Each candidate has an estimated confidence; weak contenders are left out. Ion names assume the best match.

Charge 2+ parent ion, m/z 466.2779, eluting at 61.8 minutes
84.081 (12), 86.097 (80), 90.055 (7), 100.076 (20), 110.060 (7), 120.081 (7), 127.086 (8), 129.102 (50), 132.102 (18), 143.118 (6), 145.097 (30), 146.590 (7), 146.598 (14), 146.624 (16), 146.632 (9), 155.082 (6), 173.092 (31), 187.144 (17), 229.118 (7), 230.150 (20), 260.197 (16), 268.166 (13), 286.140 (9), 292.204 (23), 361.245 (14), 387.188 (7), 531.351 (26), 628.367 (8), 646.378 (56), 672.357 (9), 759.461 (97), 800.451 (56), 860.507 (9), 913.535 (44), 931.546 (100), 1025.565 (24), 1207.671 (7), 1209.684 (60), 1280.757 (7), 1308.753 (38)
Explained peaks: 931.55 parent+; 759.46 y7+; 86.10 L/I immonium; 800.45 b8+; 646.38 y6+; 173.09 b2+; 145.10 a2+; 531.35 y5+; 230.15 internal TK; 132.10 y1+; 260.20 y2+; 361.25 y3+; 268.17 b3-H2O+; 84.08 K-NH3 immonium; 672.36 b7+; 286.14 internal LDG; 860.51 y8+; 628.37 y6-H2O+; 387.19 internal TLDG; 229.12 internal LD; 155.08 b2-H2O+
ID: ATLDGLTKI - 99%
Mods: none | Elemental formula: C41H74N10O14 | Theoretical neutral mass: 930.5386 Da | Explained intensity: 63% | Backbone bonds with an ion: 7 of 8 | Protein match: Cyclin-dependent kinase 2-interacting protein (CINP, Q9BW66) | Neutral mass: 930.541 Da | Residues the ladder does not order: G5-L6

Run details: The sample material stems from Homo sapiens. Experimental condition: run type: fraction series; strain: SK-N-MC expressing HLA-A*02:01; material: cells; health: Ewing sarcoma; treatment: untreated; extract: HLA class I peptides (bb7.2 immunoprecipitation); fraction: 1. These are peptides measured without any protease digest. Source instrument: Orbitrap Fusion.